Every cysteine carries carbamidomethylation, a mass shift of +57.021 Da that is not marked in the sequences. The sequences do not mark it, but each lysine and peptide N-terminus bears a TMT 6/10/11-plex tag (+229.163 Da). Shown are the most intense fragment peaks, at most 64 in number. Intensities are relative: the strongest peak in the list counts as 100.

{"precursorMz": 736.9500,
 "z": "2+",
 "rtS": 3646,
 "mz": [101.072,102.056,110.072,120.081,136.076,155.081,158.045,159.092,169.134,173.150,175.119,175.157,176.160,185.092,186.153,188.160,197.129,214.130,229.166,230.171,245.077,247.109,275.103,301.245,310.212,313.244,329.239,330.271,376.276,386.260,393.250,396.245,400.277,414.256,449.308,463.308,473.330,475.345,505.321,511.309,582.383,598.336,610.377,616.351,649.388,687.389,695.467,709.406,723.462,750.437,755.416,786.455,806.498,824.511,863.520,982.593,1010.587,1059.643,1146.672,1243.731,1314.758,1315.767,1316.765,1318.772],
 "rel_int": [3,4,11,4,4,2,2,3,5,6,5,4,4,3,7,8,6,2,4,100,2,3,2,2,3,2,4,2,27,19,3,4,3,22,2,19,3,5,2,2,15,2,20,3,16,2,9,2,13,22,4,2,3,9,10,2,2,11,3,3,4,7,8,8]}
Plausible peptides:
1. PSPVITWSK (prob. 0.99)
Formula: C64[13C]8H115N13[15N]2O17 | Calculated mass: 1471.8804 Da | Intensity explained: 70% | Cleavages seen: 8 of 8 | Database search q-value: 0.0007 | From protein: Titin (Ttn, A2ASS6) | Organism: Mus musculus | Residues whose order the peaks leave open: none
Fragment matches: immonium W at 159.092; internal PV-CO at 169.134; internal SP at 185.092; internal PV at 197.129; intact tag at 230.171; internal PVI at 310.212; y1 at 376.276; a2 at 386.260; b2-H2O at 396.245; b2 at 414.256; y2 at 463.308; b3 at 511.309; a4 at 582.383; b4 at 610.377; y3 at 649.388; a5 at 695.467; b5 at 723.462; y4 at 750.437; b6-H2O at 806.498; b6 at 824.511; y5 at 863.520; a7 at 982.593; b7 at 1010.587; y7 at 1059.643; y8 at 1146.672

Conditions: The biological material was derived from Mus musculus. Sample conditions: material: skeletal muscle. The protease used was trypsin. Spectra from Q Exactive HF.